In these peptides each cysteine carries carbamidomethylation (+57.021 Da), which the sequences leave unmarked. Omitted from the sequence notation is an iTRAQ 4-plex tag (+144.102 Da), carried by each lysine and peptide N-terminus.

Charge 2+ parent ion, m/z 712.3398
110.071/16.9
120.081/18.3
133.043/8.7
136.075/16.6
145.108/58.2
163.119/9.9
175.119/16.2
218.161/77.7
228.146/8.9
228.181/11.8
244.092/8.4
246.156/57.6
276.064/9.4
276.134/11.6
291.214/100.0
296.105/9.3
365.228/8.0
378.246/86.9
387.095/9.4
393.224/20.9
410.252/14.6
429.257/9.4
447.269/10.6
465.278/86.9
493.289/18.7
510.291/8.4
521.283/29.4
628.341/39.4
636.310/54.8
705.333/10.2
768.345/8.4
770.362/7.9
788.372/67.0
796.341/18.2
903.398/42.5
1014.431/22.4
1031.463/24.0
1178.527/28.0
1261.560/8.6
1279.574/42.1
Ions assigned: 291.214 [y1 +K] | 378.246 [y2 +S] | 465.278 [y3 +S] | 628.341 [y4 +Y] | 788.372 [y5 +C] | 903.398 [y6 +D] | 1031.463 [y7 +Q] | 1178.527 [y8 +F] | 246.156 [b1 +T] | 393.224 [b2 +F] | 521.283 [b3 +Q] | 636.310 [b4 +D] | 796.341 [b5 +C] | 447.269 [y3-H2O] | 770.362 [y5-H2O] | 1014.431 [y7-NH3] | 218.161 [a1] | 365.228 [a2] | 493.289 [a3] | 768.345 [a5] | 244.092 [QD internal] | 276.064 [DC internal] | 276.134 [FQ internal] | 120.081 [F immonium] | 133.043 [C(cam) immonium] | 136.075 [Y immonium] | 145.108 [cleaved tag]
Proposed sequence: TFQDCYSSK (very strong)
Modifications: only the fixed ones
Precursor mass error: -3.0 ppm
Backbone bonds with an ion: 8 of 8
Measured neutral mass: 1422.665 Da

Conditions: Sample origin: Mus musculus. Experimental condition: material: sperm; itraq mix: Cmtm4 knockout and wild type. Proteins were digested with trypsin. The data come from Q Exactive.